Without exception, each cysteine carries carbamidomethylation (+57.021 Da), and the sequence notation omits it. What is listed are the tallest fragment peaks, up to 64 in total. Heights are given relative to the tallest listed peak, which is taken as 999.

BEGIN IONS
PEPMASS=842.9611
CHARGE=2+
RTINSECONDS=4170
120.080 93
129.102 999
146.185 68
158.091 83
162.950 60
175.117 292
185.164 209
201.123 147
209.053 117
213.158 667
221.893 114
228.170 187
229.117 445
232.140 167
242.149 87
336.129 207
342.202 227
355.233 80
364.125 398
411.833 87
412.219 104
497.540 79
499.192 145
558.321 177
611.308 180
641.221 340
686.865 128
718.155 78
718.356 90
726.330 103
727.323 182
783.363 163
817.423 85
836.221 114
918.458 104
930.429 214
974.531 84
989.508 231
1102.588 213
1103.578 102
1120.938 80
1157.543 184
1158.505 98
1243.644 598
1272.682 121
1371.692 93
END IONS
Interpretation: VELAGILATVCPADKK 0.90
Elemental formula: C74H129N19O23S
Calculated mass: 1683.9229 Da
Error: -9.1 ppm
Matched intensity: 35%
Bond coverage: 9 of 15
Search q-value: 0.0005
Neutral mass: 1683.908 Da
Fragment assignments:
y1-H2O 129.102
a2 201.123
b2 229.117
internal LAG 242.149
b3 342.202
internal LAGI 355.233
internal PADK 412.219
y5 558.321
y6 718.356
y7 817.423
y8 918.458
y9 989.508
y10 1102.588
y12 1272.682

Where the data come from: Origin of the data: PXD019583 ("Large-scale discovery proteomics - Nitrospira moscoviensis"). Material from Nitrospira moscoviensis was analysed. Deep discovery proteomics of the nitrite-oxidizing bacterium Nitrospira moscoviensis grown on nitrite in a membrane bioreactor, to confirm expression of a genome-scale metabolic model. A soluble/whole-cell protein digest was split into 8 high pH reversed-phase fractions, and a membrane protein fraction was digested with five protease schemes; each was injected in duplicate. Experimental condition: run type: fraction series; strain: M-1; genome: NZ_CP011801.1; material: cells; medium: NOB mineral salts medium with nitrite; setting: membrane bioreactor, steady state; extract: soluble protein fraction, high pH reversed-phase fractionated; fraction: high pH fraction 8. Proteins were digested with trypsin. The instrument in this experiment was Q Exactive.